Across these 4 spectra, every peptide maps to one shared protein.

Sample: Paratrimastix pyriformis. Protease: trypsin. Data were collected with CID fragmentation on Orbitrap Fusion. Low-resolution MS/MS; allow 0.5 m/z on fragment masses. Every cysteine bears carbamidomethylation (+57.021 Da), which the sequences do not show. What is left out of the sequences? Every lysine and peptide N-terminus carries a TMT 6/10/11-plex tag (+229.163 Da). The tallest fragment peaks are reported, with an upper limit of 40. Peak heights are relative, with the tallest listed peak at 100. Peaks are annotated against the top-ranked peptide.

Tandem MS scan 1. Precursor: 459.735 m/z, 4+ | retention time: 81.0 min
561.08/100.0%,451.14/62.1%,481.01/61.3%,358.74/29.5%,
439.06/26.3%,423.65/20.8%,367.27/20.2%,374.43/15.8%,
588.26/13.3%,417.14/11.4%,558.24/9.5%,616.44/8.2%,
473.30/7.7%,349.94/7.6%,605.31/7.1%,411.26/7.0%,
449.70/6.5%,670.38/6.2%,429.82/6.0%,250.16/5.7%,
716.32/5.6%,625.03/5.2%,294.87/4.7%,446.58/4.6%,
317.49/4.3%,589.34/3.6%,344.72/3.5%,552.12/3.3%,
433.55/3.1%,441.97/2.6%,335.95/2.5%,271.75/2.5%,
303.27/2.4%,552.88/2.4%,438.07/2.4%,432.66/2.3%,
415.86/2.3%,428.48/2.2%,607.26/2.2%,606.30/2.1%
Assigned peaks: y9++ = 561.08, y8++ = 481.01, y7++ = 423.65, y9+++ = 374.43, b3 = 588.26, y10+++ = 417.14, b2 = 473.30, b4 = 716.32, y10++ = 625.03, b3 13C = 589.34
Best hit: GWDQCDLVAHLHR 99%

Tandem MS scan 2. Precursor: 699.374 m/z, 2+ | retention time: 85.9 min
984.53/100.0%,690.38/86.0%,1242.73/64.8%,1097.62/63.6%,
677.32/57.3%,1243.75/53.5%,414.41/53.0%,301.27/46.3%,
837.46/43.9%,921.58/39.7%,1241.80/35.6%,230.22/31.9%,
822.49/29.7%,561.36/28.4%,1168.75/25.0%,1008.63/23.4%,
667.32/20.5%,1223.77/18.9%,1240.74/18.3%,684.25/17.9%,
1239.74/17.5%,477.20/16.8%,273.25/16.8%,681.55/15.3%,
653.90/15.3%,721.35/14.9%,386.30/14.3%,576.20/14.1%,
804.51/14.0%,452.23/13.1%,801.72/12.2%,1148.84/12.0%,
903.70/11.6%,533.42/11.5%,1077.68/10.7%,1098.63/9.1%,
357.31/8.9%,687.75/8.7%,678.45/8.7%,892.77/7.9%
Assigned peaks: y9 = 984.53, p-H2O++ = 690.38, y10 = 1097.62, y7 = 677.32, b2 = 414.41, b1 = 301.27, y8 = 837.46, b6 = 921.58, y5-H2O++ = 230.22, b5 = 822.49, b3 = 561.36, b7 = 1008.63, b10 = 1223.77, y5 = 477.20, a1 = 273.25, b4 = 721.35, a2 = 386.30, b5-H2O = 804.51, a3 = 533.42, b8-H2O = 1077.68, y10 13C = 1098.63, y7 13C = 678.45
Best hit: ALFCTVSSAGR 99%

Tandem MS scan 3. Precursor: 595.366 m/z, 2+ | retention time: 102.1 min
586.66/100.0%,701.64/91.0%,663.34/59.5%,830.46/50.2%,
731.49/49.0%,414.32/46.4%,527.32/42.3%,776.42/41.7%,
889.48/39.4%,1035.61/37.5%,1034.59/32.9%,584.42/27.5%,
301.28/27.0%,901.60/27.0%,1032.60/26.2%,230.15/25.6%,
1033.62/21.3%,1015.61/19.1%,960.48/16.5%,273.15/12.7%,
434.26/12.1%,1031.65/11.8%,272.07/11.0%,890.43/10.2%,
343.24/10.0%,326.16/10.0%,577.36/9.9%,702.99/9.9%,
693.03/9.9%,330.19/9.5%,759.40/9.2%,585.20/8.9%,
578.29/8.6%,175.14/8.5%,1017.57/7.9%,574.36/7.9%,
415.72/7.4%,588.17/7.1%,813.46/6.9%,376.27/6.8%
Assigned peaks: p-H2O++ = 586.66, y6 = 663.34, b6 = 830.46, b5 = 731.49, b2 = 414.32, b3 = 527.32, y7 = 776.42, y8 = 889.48, b4 = 584.42, b1 = 301.28, b7 = 901.60, y4++ = 230.15, b8 = 1015.61, a1 = 273.15, y2-NH3 = 272.07, y8 13C = 890.43, y3-NH3 = 343.24, y7-NH3 = 759.40, y1 = 175.14, y5-H2O = 588.17, b6-NH3 = 813.46
Best hit: ALIGFVANR 99%

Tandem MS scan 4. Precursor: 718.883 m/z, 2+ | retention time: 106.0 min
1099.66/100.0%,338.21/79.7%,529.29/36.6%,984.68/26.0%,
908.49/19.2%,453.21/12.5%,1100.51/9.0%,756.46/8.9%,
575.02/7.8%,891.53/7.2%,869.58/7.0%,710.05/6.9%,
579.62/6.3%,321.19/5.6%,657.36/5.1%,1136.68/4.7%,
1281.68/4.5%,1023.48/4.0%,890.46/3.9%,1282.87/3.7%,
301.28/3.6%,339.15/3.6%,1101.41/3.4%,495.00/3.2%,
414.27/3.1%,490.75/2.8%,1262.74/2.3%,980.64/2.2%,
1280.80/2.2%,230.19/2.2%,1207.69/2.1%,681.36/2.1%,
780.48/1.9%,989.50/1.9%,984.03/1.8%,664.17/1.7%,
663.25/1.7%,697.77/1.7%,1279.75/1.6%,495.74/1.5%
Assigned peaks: b8 = 1099.66, y2 = 338.21, b3 = 529.29, b7 = 984.68, y7 = 908.49, y3 = 453.21, b8 13C = 1100.51, b5 = 756.46, y7-NH3 = 891.53, b6 = 869.58, p-H2O++ = 710.05, y2-NH3 = 321.19, b4 = 657.36, y9 = 1136.68, y8 = 1023.48, y7-H2O = 890.46, b1 = 301.28, b2 = 414.27, b9 = 1262.74, y5 = 681.36, y5-H2O = 663.25
Best hit: ALDQVLDDYR 99%

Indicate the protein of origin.
tRNA-splicing endonuclease positive effector (PAPYR_10549, A0ABQ8U5S2).